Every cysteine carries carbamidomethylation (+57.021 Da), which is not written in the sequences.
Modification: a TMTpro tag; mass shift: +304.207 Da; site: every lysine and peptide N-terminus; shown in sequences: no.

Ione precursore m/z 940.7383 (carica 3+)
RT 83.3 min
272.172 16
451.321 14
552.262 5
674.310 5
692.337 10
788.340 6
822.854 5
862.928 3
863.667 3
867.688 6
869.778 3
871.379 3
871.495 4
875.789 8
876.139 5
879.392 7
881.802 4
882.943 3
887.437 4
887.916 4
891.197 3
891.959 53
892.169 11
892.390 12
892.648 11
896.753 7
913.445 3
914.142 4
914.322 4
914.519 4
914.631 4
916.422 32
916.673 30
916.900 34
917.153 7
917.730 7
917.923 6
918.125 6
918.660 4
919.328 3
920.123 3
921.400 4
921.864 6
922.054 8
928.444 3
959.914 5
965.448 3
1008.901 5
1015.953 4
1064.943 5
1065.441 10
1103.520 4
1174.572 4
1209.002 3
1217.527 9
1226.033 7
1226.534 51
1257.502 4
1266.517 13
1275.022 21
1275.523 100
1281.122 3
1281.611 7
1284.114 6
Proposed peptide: GNNHFNDNENDS(+79.97)ICIGTFDPR (probable)
Mods: phosphorylation on S12
Elemental formula: C108[13C]7H172N33[15N]2O44PS
Calculated mass: 2819.1931 Da
Neutral mass: 2819.193 Da
Residues whose order the peaks leave open: G1-D7, N8-D11, S12-I13, C14-I15, G16-D19, P20-R21
Fragment matches: y2 at 272.172, y6 at 692.337, y8 at 965.448, b7 at 1103.520, b7^2 at 552.262, b11^2 at 788.340, b15^2 at 1064.943, b19^2 at 1275.022, b12-H3PO4^2 at 822.854, b13-H3PO4^2 at 879.392, b15-H3PO4^2 at 1015.953, b18-NH3^2 at 1209.002, b19-H3PO4^2 at 1226.033, b19-NH3^2 at 1266.517, b15^2 13C at 1065.441

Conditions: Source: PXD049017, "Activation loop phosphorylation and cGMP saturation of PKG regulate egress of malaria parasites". The sample analysed here came from Plasmodium falciparum 3D7. Sample conditions: strain: 3D7; material: schizonts; treatment: compound 2 for 2 h then washout for 15 min; extract: phosphopeptides (SMOAC TiO2 and Fe-NTA), high pH reversed-phase fraction; tmt mix: PKG-GFP control, pkg T695A and pkg T695E lines (rapamycin treated), 3 biological x 2 technical replicates; fraction: 4. The protease here was trypsin. MS2 spectra: CID, acquired on Orbitrap Eclipse.